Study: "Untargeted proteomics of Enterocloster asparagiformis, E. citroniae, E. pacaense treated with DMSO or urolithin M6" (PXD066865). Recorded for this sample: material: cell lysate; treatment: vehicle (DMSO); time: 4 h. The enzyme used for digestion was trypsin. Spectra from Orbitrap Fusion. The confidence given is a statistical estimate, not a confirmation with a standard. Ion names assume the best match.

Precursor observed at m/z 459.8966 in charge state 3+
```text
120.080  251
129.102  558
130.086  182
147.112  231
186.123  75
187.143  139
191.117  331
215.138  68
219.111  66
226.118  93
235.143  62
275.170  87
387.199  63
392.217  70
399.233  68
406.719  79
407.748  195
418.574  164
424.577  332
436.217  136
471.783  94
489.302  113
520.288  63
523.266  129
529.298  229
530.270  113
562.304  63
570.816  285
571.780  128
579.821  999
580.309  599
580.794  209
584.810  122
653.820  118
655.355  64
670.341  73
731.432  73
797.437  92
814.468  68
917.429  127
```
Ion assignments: no ion series assigned
Candidate: no reliable match